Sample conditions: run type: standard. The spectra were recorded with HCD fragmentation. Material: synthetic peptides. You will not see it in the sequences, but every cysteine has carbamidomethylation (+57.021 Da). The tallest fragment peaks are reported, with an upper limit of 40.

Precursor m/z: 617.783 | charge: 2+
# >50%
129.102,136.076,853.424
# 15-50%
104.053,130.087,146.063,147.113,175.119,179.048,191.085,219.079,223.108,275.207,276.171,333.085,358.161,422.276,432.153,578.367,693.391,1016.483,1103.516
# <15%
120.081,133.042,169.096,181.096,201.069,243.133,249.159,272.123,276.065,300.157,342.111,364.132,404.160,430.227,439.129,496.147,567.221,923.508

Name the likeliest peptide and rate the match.
MSYCDGVFKK (prob. 0.99)

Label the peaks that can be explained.
104.053 (immonium M) | 120.081 (immonium F) | 129.102 (y1-H2O) | 130.087 (y1-NH3) | 133.042 (immonium C(cam)) | 136.076 (immonium Y) | 147.113 (y1) | 191.085 (a2) | 201.069 (b2-H2O) | 219.079 (b2) | 272.123 (int. DGV) | 275.207 (y2) | 276.065 (int. CD) | 276.171 (int. FK) | 333.085 (int. CDG) | 364.132 (b3-H2O) | 422.276 (y3) | 432.153 (int. CDGV) | 439.129 (int. YCD) | 496.147 (int. YCDG) | 578.367 (y5) | 693.391 (y6) | 853.424 (y7) | 1016.483 (y8) | 1103.516 (y9)

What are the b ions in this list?
b2.

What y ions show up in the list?
y1, y2, y3, y5, y6, y7, y8 and y9.

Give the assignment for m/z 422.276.
m/z 422.276 is due to y3, that is, the last 3 residues (FKK), charge 1+.